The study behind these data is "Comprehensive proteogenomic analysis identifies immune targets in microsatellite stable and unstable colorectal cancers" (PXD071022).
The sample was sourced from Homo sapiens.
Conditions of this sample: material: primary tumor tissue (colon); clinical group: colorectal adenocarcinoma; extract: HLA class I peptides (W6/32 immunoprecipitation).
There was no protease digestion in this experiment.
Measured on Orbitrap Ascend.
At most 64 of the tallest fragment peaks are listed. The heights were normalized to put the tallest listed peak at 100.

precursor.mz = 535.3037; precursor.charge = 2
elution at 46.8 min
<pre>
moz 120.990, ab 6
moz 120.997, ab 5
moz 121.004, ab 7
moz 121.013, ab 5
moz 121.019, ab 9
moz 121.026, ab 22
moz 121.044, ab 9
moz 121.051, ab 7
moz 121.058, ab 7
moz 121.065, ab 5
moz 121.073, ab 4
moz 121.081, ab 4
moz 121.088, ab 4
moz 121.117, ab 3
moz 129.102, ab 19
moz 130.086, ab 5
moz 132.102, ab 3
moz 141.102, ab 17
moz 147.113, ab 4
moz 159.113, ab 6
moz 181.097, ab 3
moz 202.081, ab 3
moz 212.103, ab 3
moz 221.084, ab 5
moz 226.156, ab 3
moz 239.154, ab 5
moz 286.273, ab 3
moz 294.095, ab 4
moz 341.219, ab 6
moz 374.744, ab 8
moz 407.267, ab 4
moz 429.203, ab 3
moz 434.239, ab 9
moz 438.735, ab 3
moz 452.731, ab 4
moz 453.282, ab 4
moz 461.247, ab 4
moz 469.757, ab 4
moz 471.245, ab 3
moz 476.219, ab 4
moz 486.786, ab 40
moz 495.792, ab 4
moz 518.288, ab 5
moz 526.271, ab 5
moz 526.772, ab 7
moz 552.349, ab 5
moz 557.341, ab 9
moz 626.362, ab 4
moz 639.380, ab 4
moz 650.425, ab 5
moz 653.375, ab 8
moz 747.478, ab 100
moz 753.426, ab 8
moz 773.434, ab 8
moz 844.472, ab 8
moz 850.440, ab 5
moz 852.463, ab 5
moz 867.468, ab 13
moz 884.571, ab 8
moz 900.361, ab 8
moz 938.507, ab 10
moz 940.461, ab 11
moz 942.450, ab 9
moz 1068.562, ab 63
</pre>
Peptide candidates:
- KPLNVSNNAL (0.90)
Modifications: none; Formula: C46H80N14O15; Theoretical neutral mass: 1068.5928 Da; Error: +0.1 ppm; Explained intensity: 12%; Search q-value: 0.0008; From protein: E3 SUMO-protein ligase RanBP2 (RANBP2, P49792); Protein positions: 2994-3003; Species: Homo sapiens; Measured neutral mass: 1068.593 Da; Residues the ladder does not order: K1-P2, L3-N4
Fragment matches: 132.10 [y1] | 226.16 [b2] | 434.24 [b8++] | 453.28 [b4] | 461.25 [b9-NH3++] | 469.76 [b9++] | 552.35 [b5] | 639.38 [b6] | 753.43 [b7] | 850.44 [b8-NH3] | 867.47 [b8] | 938.51 [b9]